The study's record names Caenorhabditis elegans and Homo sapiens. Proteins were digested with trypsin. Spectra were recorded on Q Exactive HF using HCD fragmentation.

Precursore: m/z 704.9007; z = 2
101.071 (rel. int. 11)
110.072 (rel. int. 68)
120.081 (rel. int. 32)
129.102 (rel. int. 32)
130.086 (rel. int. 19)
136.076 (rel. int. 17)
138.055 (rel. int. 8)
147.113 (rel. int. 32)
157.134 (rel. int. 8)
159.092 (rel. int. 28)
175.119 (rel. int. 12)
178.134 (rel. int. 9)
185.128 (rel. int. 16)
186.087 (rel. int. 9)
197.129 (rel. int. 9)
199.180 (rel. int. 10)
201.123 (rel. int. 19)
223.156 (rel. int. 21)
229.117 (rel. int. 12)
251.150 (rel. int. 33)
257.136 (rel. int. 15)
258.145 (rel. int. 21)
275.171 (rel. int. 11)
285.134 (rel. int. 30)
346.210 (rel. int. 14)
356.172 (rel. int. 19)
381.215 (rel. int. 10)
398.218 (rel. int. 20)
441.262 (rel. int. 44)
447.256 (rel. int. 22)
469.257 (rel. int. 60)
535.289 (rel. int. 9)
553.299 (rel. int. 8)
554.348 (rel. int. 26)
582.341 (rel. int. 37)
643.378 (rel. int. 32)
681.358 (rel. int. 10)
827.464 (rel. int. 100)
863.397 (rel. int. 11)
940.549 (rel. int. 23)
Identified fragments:
imm(Q) 101.071
imm(H) 110.072
imm(F) 120.081
y1-H2O 129.102
y1-NH3 130.086
y1 147.113
a2 157.134
b2 185.128
internal PV 197.129
internal VT 201.123
internal HL-CO 223.156
internal HL 251.150
y2-NH3 258.145
y2 275.171
internal FH 285.134
y3 346.210
internal AFH 356.172
internal PSPV 381.215
internal FHL 398.218
a4 441.262
y4 447.256
b4 469.257
internal PSPVTA 553.299
a5 554.348
b5 582.341
y6 643.378
y8 827.464
y9 940.549
Suggested sequence: IAFHLPSPVTAQK
ID confidence: 99%
Not ruled out: nothing close
Chemical formula: C66H105N17O17
Share of listed intensity explained: 84%
Backbone bonds with an ion: 8 of 12
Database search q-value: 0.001
Protein: Elongation factor 2 (eef-2, P29691)
Taxon: Caenorhabditis elegans
Measured neutral mass: 1407.787 Da
Termini: one end was not made by the enzyme
Residues the ladder does not order: I1-A2, F3-H4, P6-S7, P8-V9